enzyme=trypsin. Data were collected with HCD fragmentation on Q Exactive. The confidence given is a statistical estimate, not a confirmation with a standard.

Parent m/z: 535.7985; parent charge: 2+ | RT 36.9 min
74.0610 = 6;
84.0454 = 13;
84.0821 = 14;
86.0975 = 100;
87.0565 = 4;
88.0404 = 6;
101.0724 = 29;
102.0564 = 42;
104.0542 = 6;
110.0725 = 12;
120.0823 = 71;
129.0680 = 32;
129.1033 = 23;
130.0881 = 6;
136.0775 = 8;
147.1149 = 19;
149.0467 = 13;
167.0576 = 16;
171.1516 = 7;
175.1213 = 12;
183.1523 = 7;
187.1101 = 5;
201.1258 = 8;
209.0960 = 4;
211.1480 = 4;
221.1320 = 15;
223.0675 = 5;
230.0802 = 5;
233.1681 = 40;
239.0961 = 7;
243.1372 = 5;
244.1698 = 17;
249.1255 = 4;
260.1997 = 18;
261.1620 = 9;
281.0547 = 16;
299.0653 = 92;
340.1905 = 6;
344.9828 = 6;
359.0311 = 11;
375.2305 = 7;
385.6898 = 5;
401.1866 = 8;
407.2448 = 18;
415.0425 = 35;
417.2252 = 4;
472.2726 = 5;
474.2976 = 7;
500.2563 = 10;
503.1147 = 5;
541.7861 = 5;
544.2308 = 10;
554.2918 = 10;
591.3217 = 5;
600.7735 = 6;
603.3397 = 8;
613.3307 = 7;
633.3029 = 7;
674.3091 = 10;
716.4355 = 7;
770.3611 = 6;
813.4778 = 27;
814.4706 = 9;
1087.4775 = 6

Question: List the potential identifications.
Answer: GAEPLEVDLK - 0.99

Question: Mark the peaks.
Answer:
imm(L/I) 86.10
imm(E) 102.06
b2+ 129.07
a2+ 101.07
y7+ 813.48
y1-H2O+ 129.10
y1+ 147.11
y7++ 407.24
y2+ 260.20
imm(K-NH3) 84.08
imm(E-H2O) 84.05
internal PLEVD 554.29
y5+ 603.34
y4+ 474.30
y3+ 375.23
y6+ 716.44
imm(D) 88.04
y1-NH3+ 130.09
internal EPL 340.19

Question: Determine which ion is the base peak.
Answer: m/z 86.0975: imm(L/I), the immonium ion of leucine or isoleucine.

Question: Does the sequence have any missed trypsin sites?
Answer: No.

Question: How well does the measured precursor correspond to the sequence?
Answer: theoretical_mz=535.7900; error=+15.8 ppm.

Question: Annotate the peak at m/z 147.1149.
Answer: m/z 147.1149 is identified as y1+, representing the last residue (K), charge 1+.